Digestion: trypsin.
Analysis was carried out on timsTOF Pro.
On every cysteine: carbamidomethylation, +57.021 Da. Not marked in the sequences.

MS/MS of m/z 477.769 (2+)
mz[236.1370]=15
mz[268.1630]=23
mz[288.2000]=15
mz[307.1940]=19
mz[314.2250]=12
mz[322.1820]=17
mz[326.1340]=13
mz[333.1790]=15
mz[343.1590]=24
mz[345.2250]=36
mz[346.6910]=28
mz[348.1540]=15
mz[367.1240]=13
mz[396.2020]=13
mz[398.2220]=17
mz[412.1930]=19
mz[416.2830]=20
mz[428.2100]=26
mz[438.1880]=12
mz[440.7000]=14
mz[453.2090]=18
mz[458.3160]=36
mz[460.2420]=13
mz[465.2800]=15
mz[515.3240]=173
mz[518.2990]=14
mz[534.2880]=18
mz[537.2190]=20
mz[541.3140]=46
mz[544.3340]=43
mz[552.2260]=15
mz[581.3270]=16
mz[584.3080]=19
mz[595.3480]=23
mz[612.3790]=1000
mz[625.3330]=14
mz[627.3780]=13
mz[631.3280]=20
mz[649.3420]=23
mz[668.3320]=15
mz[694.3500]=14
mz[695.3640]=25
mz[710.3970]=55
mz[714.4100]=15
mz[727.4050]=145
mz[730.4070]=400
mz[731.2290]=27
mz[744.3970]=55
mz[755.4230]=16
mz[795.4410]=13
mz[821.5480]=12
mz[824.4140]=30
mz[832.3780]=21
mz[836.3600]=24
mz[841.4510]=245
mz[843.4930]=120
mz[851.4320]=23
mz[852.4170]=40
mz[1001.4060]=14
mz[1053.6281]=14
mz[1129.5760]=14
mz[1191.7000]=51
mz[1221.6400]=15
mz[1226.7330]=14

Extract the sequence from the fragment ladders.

At charge 2+, a precursor m/z of 477.769 gives a neutral mass of 953.523 Da.

y series, C-terminal residue first, counted from water plus a proton (19.018):
y2 288.2000: +269.1822 = a gap that may be L/I + R (this step gives no order)
y3 345.2250: +57.0250 = G
y4 458.3160: +113.0910 = L/I
y5 515.3240: +57.0080 = G
y6 612.3790: +97.0550 = P
y7 727.4050: +115.0260 = D
y8 841.4510: +114.0460 = N
From the end of the y ladder to the whole peptide (MH+): 113.08 = L/I

Partial sequence: LNDPGLG<269.1822>. I and L are not distinguished.

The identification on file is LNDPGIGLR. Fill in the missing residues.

- LR: calculated 269.185, observed 269.1822
Calculated mass 953.529 Da; observed 953.523 Da.

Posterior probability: 0.99
Peak annotations: {"288.2000": "y2+ +LR", "345.2250": "y3+ +G", "458.3160": "y4+ +I", "515.3240": "y5+ +G", "612.3790": "y6+ +P", "727.4050": "y7+ +D", "841.4510": "y8+ +N", "343.1590": "b3+ +LND", "595.3480": "y6-NH3+", "710.3970": "y7-NH3+", "824.4140": "y8-NH3+", "326.1340": "b3-NH3+", "649.3420": "b7-H2O+", "268.1630": "internal PGI"}